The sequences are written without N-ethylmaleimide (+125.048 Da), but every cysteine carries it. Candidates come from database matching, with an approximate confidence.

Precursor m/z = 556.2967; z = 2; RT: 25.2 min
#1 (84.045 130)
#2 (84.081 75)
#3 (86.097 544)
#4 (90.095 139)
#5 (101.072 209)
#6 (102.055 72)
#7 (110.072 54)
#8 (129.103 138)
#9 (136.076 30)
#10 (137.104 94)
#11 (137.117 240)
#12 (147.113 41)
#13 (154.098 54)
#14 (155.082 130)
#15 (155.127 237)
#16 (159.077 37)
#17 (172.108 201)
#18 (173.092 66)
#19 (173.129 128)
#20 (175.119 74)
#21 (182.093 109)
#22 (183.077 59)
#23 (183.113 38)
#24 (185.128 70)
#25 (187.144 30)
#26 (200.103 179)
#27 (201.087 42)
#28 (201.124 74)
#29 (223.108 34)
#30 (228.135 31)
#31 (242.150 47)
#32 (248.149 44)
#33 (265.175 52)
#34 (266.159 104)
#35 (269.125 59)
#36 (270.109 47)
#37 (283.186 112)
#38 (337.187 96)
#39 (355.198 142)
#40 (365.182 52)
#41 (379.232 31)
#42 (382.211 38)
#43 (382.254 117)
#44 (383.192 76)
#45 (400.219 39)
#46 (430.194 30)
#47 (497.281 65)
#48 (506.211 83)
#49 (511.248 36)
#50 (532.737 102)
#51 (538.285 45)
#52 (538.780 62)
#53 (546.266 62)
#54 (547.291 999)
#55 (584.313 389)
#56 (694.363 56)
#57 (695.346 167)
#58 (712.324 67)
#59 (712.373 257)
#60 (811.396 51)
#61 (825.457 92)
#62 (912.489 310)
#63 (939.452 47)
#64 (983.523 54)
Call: QASLQSDVQK(+8.01)
Reliability: almost certain
PTMs: a heavy SILAC label on K10
Formula: C39[13C]6H78N12[15N]2O18
Precursor error: +2.5 ppm
Share of listed intensity explained: 75%
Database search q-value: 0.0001
Taxon: Drosophila melanogaster
Residues whose order the peaks leave open: none
Fragment assignments:
#1 (84.045 130) [immonium Q-NH3]
#2 (84.081 75) [n/a]
#3 (86.097 544) [immonium L/I]
#4 (90.095 139) [n/a]
#5 (101.072 209) [a(1)+]
#6 (102.055 72) [n/a]
#7 (110.072 54) [n/a]
#8 (129.103 138) [n/a]
#9 (136.076 30) [n/a]
#10 (137.104 94) [n/a]
#11 (137.117 240) [y(1)-H2O+]
#12 (147.113 41) [n/a]
#13 (154.098 54) [n/a]
#14 (155.082 130) [n/a]
#15 (155.127 237) [y(1)+]
#16 (159.077 37) [internal-AS]
#17 (172.108 201) [a(2)+]
#18 (173.092 66) [n/a]
#19 (173.129 128) [internal-SL-CO]
#20 (175.119 74) [n/a]
#21 (182.093 109) [b(2)-H2O+]
#22 (183.077 59) [b(2)-NH3+]
#23 (183.113 38) [internal-SL-H2O]
#24 (185.128 70) [n/a]
#25 (187.144 30) [n/a]
#26 (200.103 179) [b(2)+]
#27 (201.087 42) [n/a]
#28 (201.124 74) [internal-SL]
#29 (223.108 34) [n/a]
#30 (228.135 31) [internal-VQ]
#31 (242.150 47) [internal-LQ]
#32 (248.149 44) [n/a]
#33 (265.175 52) [y(2)-H2O+]
#34 (266.159 104) [y(2)-NH3+]
#35 (269.125 59) [b(3)-H2O+]
#36 (270.109 47) [b(3)-NH3+]
#37 (283.186 112) [y(2)+]
#38 (337.187 96) [n/a]
#39 (355.198 142) [n/a]
#40 (365.182 52) [n/a]
#41 (379.232 31) [n/a]
#42 (382.211 38) [b(4)-H2O+]
#43 (382.254 117) [y(3)+]
#44 (383.192 76) [b(4)-NH3+]
#45 (400.219 39) [b(4)+]
#46 (430.194 30) [internal-QSDV]
#47 (497.281 65) [y(4)+]
#48 (506.211 83) [n/a]
#49 (511.248 36) [b(5)-NH3+]
#50 (532.737 102) [n/a]
#51 (538.285 45) [n/a]
#52 (538.780 62) [n/a]
#53 (546.266 62) [n/a]
#54 (547.291 999) [precursor-H2O++]
#55 (584.313 389) [y(5)+]
#56 (694.363 56) [y(6)-H2O+]
#57 (695.346 167) [y(6)-NH3+]
#58 (712.324 67) [b(7)-H2O+]
#59 (712.373 257) [y(6)+]
#60 (811.396 51) [b(8)-H2O+]
#61 (825.457 92) [y(7)+]
#62 (912.489 310) [y(8)+]
#63 (939.452 47) [b(9)-H2O+]
#64 (983.523 54) [y(9)+]

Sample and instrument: Species: Drosophila melanogaster. Digestion protease: trypsin. The mass spectrometer used was Q Exactive Plus, with HCD as the fragmentation method.